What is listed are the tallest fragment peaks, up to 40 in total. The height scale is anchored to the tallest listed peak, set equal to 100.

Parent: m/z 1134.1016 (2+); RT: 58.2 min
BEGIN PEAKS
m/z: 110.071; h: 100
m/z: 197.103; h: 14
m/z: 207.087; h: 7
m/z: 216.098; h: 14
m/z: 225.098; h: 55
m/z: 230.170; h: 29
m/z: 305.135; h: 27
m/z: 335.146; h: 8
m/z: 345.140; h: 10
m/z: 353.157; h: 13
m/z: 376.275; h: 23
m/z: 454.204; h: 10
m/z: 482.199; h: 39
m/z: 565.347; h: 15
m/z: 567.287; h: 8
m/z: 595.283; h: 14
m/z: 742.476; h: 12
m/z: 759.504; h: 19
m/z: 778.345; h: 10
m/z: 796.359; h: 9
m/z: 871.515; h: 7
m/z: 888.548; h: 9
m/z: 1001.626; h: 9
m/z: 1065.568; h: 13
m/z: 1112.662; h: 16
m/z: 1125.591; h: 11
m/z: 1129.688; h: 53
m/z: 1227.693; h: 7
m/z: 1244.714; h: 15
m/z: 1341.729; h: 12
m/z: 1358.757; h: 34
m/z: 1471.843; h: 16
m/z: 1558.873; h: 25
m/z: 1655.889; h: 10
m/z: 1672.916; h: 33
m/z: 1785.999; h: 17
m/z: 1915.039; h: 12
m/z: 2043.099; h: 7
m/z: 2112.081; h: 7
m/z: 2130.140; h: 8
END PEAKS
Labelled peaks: 376.275 y1+ +K(+229.16); 759.504 y4+ +NLR; 888.548 y5+ +E; 1001.626 y6+ +L; 1129.688 y7+ +Q; 1244.714 y8+ +D; 1358.757 y9+ +N; 1471.843 y10+ +I; 1558.873 y11+ +S; 1672.916 y12+ +N; 1785.999 y13+ +L; 1915.039 y14+ +E; 2043.099 y15+ +Q; 2130.140 y16+ +S; 1065.568 y16++; 225.098 b2+ +HS; 353.157 b3+ +Q; 482.199 b4+ +E; 595.283 b5+ +L; 796.359 b7+ +NS; 742.476 y4-NH3+; 871.515 y5-NH3+; 1112.662 y7-NH3+; 1227.693 y8-NH3+; 1341.729 y9-NH3+; 1655.889 y12-NH3+; 207.087 b2-H2O+; 335.146 b3-H2O+; 778.345 b7-H2O+; 197.103 a2+; 454.204 a4+; 567.287 a5+; 1125.591 precursor-NH3++; 216.098 int(SQ); 345.140 int(SQE); 110.071 imm. H; 230.170 intact tag
Shortlist:
#1 HSQELNSINDQLENLRK(+229.16) (secure, 99%)
Modifications: a TMT 6/10/11-plex tag on K17
Elemental formula: C92[13C]4H160N29[15N]O33
Share of listed intensity explained: 93%
Cleavages seen: 14 of 16
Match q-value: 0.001
Observed mass: 2266.189 Da
Residues the ladder does not order: N14-R16

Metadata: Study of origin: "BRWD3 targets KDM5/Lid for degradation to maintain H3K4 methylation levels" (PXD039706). Material from Drosophila melanogaster was analysed. The sample: material: embryos; time: 18-24 h after egg laying; extract: anti-HA immunoprecipitation; mixed conditions: BRWD3-HA IP and Oregon-R control IP, 3 replicates each. The protease here was trypsin. Peptides were fragmented with HCD and the spectra were recorded on Orbitrap Fusion.